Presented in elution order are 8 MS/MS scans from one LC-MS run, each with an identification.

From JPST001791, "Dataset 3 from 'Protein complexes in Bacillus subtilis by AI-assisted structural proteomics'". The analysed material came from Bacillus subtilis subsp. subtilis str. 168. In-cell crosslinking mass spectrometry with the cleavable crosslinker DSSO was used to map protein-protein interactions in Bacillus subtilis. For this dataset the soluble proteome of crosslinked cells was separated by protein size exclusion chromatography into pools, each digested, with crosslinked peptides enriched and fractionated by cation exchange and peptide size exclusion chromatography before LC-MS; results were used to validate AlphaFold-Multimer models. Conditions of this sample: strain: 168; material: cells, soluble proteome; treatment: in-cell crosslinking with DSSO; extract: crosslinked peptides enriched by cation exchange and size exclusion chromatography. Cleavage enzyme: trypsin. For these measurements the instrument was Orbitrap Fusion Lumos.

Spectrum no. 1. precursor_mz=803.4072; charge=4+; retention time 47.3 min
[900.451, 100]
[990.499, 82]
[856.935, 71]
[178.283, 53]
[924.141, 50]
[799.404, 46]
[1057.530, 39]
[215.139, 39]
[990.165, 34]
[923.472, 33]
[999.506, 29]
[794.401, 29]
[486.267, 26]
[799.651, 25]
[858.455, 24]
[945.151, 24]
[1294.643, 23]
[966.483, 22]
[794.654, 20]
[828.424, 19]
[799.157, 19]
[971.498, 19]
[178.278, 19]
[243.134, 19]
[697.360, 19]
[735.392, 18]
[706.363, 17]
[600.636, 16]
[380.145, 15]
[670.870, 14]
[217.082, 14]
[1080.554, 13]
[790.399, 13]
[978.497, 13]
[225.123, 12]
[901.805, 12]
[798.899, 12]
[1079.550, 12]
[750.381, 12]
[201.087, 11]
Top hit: ELAESGIHFIGTGVSGGEEGALKGPSIMPGGQK
Conf.: 0.90
Marked peaks:
AE internal 201.087
a_2 215.139
ES internal 217.082
b_2-H2O 225.123
b_2 243.134
y_5 486.267
y_19+++ 600.636
y_14++ 670.870
b_14-H2O++ 697.360
b_14++ 706.363
y_15++ 735.392
p-H2O++++ 798.899
p-NH3++++ 799.157
p-NH3++++ isotope 799.404
p-NH3++++ 2nd isotope 799.651
y_17++ 828.424
y_18++ 856.935
y_19++ 900.451
y_29+++ 923.472
y_30+++ 966.483
y_10 971.498
y_21++ 978.497
y_31+++ 990.165
y_31+++ isotope 990.499
y_23++ 1057.530
b_10-H2O 1079.550
b_10-H2O isotope 1080.554
b_13-H2O 1294.643

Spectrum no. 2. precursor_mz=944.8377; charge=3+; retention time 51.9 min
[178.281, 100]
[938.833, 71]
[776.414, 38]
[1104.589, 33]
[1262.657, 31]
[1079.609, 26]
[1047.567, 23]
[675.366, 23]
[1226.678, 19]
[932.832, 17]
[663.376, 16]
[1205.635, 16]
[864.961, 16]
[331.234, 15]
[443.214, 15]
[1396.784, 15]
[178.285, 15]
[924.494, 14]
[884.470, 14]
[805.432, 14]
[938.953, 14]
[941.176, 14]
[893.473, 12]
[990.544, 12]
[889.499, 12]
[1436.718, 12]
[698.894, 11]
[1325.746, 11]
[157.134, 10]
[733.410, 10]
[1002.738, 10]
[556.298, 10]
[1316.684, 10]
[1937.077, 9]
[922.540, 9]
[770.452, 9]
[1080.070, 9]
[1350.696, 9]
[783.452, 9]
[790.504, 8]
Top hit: AIEEIGKPLGAFVASSGTGGTITGTGEALK
Conf.: 0.99
Marked peaks:
a_2 157.134
y_3 331.234
b_4 443.214
b_5 556.298
b_13++ 663.376
y_7 675.366
b_14++ 698.894
b_15-H2O++ 733.410
y_8 776.414
b_17-H2O++ 805.432
b_18++ 864.961
b_19-H2O++ 884.470
y_9 889.499
b_19++ 893.473
p-H2O+++ 938.833
y_10 990.544
y_11 1047.567
b_11 1079.609
y_12 1104.589
y_13 1205.635
b_12 1226.678
y_14 1262.657
b_13 1325.746
b_14 1396.784
y_16 1436.718

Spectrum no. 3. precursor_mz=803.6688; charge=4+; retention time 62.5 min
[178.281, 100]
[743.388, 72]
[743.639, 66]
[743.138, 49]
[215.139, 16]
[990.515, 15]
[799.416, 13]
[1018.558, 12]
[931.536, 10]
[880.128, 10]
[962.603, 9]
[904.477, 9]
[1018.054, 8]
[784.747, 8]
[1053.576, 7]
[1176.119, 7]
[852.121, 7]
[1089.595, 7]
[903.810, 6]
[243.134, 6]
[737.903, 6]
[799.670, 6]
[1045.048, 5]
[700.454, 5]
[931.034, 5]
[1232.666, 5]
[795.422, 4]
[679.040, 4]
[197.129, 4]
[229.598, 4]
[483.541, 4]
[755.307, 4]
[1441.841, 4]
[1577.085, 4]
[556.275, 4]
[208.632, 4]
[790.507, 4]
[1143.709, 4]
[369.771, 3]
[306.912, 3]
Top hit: ELPYASSLC[+71.0371]AAC[+71.0371]SEAC[+71.0371]PVKIPLHELLLK
Conf.: 0.90
Marked peaks:
a_2 215.139
b_2 243.134
b_5-H2O 556.275
y_17+++ 679.040
y_12++ 700.454
y_26++++ 743.138
y_26++++ isotope 743.388
y_26++++ 2nd isotope 743.639
p-NH3++++ 799.416
p-NH3++++ isotope 799.670
y_23+++ 880.128
y_24+++ 903.810
y_16++ 931.034
y_16++ isotope 931.536
y_8 962.603
y_26+++ 990.515
y_17++ 1018.054
y_17++ isotope 1018.558
y_18++ 1053.576
y_20++ 1176.119
y_21++ 1232.666

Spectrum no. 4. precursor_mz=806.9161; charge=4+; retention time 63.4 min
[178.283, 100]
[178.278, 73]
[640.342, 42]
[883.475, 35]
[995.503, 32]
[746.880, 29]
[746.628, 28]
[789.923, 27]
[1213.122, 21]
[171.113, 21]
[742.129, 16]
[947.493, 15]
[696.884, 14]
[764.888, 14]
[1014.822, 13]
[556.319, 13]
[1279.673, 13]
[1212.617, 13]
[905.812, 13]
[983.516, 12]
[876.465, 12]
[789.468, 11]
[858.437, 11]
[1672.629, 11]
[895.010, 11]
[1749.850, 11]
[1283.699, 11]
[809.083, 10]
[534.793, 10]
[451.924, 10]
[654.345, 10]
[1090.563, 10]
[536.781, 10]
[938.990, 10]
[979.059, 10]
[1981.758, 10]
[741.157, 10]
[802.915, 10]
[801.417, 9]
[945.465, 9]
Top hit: VAAPDTVFPFSQAESVWLPNHKDVLETAR
Conf.: 0.90
Marked peaks:
b_2 171.113
y_9++ 534.793
y_11++ 640.342
b_7 654.345
y_12++ 696.884
y_26++++ 746.628
y_26++++ isotope 746.880
y_13++ 789.923
b_8 801.417
y_16-NH3++ 938.990
y_16++ 947.493
y_19++ 1090.563
y_21++ 1212.617
y_21++ isotope 1213.122
y_11 1279.673

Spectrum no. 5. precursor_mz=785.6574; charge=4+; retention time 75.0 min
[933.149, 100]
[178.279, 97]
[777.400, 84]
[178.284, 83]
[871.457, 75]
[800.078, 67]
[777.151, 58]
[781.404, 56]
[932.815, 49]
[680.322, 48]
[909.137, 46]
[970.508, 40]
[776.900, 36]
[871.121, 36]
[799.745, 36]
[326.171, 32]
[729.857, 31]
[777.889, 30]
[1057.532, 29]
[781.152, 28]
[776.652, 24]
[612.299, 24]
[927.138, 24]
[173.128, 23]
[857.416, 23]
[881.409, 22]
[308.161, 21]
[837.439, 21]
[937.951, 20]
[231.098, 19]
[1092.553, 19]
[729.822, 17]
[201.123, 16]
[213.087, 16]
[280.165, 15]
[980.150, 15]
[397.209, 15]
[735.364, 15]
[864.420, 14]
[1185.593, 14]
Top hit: ETIANTLGRPLVLNDEAFQSIEDYFKR
Conf.: 0.99
Marked peaks:
b_2-H2O 213.087
b_2 231.098
b_3-H2O 326.171
b_4-H2O 397.209
b_6-H2O 612.299
p-H2O++++ 781.152
p-NH3++++ 781.404
y_20+++ 799.745
y_20+++ isotope 800.078
y_21+++ 837.439
y_6 857.416
y_22+++ 871.121
y_22+++ isotope 871.457
y_14++ 881.409
y_23+++ 909.137
y_24+++ 932.815
y_24+++ isotope 933.149
y_15++ 937.951
y_7 970.508
y_8 1057.532
y_18++ 1092.553
y_9 1185.593

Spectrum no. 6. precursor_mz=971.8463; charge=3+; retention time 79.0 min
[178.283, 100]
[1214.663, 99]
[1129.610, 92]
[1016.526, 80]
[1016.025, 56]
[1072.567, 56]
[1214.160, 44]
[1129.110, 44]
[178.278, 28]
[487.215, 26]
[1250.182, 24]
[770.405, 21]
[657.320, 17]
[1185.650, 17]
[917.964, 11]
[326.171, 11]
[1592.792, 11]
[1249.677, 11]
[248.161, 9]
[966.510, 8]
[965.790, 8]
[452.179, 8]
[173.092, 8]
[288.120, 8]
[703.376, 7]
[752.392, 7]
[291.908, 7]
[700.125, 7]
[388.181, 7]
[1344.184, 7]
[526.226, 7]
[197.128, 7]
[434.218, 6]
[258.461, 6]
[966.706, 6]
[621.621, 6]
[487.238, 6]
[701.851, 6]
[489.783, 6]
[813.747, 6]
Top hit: TADQAGLIIPVEISVYEDRSFTFITK
Conf.: 0.90
Marked peaks:
b_2 173.092
y_2 248.161
b_3 288.120
PVE internal 326.171
b_5 487.215
b_6-H2O 526.226
b_7 657.320
b_8-H2O 752.392
b_8 770.405
y_15++ 917.964
y_17++ 1016.025
y_17++ isotope 1016.526
y_18++ 1072.567
y_19++ 1129.110
y_19++ isotope 1129.610
y_20++ 1185.650
y_21++ 1214.160
y_21++ isotope 1214.663
y_22++ 1249.677
y_22++ isotope 1250.182
y_13 1592.792

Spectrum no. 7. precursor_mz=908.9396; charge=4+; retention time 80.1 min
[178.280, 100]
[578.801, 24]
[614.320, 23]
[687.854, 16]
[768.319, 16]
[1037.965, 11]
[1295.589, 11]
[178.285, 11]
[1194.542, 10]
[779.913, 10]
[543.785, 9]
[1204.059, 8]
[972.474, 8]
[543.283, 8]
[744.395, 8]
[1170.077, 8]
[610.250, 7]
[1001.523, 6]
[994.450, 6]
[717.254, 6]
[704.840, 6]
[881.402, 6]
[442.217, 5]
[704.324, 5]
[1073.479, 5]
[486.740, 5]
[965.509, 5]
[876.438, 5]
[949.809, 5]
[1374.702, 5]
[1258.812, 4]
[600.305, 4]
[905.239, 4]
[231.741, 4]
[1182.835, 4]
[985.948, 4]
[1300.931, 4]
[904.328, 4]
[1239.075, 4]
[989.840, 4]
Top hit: RVGSAEETAALAAFLASEEASYITGQQISADGGSM(ox)K
Conf.: 0.90
Marked peaks:
b_9-H2O++ 442.217
b_10++ 486.740
b_11++ 543.283
b_11++ isotope 543.785
b_12++ 578.801
b_6 600.305
y_6 610.250
b_13++ 614.320
b_14++ 687.854
y_8-CH4SO 704.324
y_14++ 704.840
b_15++ 744.395
y_8 768.319
b_16++ 779.913
y_9 881.402
b_10 972.474
y_19++ 994.450
y_20++ 1037.965
y_21++ 1073.479
y_12 1194.542
y_24++ 1239.075
y_13 1295.589
b_14 1374.702

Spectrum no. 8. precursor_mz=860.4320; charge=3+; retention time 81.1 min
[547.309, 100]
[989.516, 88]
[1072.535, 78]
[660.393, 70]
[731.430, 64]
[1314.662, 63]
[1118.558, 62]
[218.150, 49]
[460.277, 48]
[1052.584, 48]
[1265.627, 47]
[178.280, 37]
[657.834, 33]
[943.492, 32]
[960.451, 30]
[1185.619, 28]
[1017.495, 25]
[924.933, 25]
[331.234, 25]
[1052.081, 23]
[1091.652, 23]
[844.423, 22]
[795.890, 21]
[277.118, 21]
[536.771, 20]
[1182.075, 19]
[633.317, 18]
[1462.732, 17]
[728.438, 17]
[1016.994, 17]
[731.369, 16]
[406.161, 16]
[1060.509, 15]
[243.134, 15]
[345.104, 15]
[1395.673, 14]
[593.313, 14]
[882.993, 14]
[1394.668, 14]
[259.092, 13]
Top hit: KMLELDNVELEFEEEALSEIAK
Conf.: 0.99
Marked peaks:
y_2 218.150
LE internal 243.134
EE internal 259.092
EF internal 277.118
y_3 331.234
EFE internal 406.161
y_4 460.277
b_9++ 536.771
y_5 547.309
b_10++ 593.313
y_11++ 633.317
b_11++ 657.834
y_6 660.393
b_12++ 731.369
y_7 731.430
b_13++ 795.890
b_7 844.423
b_15++ 924.933
b_8 943.492
b_16++ 960.451
y_9 989.516
b_17++ 1016.994
b_17++ isotope 1017.495
b_18++ 1060.509
b_9 1072.535
y_10 1118.558
b_10 1185.619
y_11 1265.627
b_11 1314.662
y_12 1394.668
y_12 isotope 1395.673